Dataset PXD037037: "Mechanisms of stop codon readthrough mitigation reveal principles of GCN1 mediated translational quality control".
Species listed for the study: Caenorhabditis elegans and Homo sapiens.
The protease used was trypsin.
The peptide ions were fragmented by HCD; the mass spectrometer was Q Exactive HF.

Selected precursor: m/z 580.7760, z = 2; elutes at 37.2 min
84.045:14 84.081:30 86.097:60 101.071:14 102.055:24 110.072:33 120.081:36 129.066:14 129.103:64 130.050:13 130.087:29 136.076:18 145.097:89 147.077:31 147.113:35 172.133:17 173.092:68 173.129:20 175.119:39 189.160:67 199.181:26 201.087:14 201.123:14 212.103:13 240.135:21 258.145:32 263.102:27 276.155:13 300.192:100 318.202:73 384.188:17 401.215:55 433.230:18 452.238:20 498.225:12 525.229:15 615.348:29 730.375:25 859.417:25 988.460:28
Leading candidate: TAEEDTLPER
Estimated probability: 99%
Alternatives: none in contention
Elemental formula: C47H77N13O21
Monoisotopic mass: 1159.5357 Da
Share of listed intensity explained: 37%
Taxon: Caenorhabditis elegans
Order not shown by the fragments: T1-A2, T6-L7, P8-E9
Annotated peaks: imm(E-H2O) = 84.045, imm(L/I) = 86.097, imm(E) = 102.055, a2 = 145.097, b2 = 173.092, y1 = 175.119, y3-NH3 = 384.188, y3 = 401.215, y5 = 615.348, y6 = 730.375, y7 = 859.417, y8 = 988.460